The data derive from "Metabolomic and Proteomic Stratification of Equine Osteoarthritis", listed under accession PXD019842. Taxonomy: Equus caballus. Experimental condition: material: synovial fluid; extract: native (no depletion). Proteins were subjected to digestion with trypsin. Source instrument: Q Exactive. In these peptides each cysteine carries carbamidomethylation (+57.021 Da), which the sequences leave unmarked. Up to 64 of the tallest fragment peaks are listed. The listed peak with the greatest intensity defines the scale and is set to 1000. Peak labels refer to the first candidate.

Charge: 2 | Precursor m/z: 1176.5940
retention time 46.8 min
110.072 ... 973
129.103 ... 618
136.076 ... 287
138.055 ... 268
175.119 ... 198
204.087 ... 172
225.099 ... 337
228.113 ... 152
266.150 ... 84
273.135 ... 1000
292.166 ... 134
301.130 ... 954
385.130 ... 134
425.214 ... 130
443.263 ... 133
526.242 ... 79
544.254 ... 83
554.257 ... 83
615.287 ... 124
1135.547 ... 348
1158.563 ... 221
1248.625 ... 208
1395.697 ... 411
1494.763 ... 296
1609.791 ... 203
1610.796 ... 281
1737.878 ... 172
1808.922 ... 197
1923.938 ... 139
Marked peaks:
| m/z | ion |
|---|---|
| 175.119 | y1 |
| 425.214 | y3 |
| 554.257 | y4 |
| 1135.547 | y9 |
| 1248.625 | y10 |
| 1395.697 | y11 |
| 1494.763 | y12 |
| 1609.791 | y13 |
| 1737.878 | y14 |
| 1808.922 | y15 |
| 1923.938 | y16 |
| 301.130 | b2 |
| 544.254 | b4 |
| 615.287 | b5 |
| 526.242 | b4-H2O |
| 273.135 | a2 |
| 292.166 | YK internal |
| 443.263 | KDAK internal |
| 110.072 | Imm-H |
| 136.076 | Imm-Y |
| 1610.796 | y13 iso1 |
ID: HYKDAKDVFLGTFLYEYSR
Estimated confidence: 99%
Monoisotopic mass: 2351.1586 Da; Matched intensity: 76%; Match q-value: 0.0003; From protein: Albumin (ALB, P35747); Taxon: Equus caballus